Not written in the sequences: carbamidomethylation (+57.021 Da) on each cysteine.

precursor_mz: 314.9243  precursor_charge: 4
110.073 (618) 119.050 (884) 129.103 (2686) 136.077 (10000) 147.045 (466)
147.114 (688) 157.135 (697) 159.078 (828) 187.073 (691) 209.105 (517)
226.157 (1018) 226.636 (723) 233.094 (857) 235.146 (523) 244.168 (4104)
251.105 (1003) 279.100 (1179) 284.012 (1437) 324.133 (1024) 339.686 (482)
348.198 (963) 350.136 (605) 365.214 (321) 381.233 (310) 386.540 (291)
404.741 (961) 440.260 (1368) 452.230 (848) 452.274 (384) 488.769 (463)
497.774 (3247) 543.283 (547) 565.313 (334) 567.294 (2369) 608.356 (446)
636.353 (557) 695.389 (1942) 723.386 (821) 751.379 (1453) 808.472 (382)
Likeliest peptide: VYDALKDAHPK
How sure: firm
Close rivals: -
PTMs: none
Elemental formula: C57H89N15O17
Precursor error: +9.5 ppm
Matched intensity: 81%
Bond coverage: 9 of 10
Species: Homo sapiens
Order taken from the database: A8-H9
Annotated peaks: 110.073 [H immonium], 129.103 [y1-H2O], 136.077 [Y immonium], 147.114 [y1], 159.078 [internal-DA-CO], 187.073 [internal-DA], 209.105 [internal-AH], 226.157 [y2-H2O], 226.636 [y4(2+)], 235.146 [a2], 244.168 [y2], 251.105 [internal-YD-CO], 279.100 [internal-YD], 324.133 [internal-DAH], 339.686 [y6-NH3(2+)], 348.198 [y6(2+)], 350.136 [internal-YDA], 386.540 [y10(3+)], 404.741 [y7(2+)], 440.260 [y8(2+)], 452.230 [internal-KDAH], 488.769 [y9-H2O(2+)], 497.774 [y9(2+)], 567.294 [y5], 695.389 [y6], 808.472 [y7]

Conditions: Sample organism: Homo sapiens. The protease here was trypsin. Ion dissociation was performed by HCD.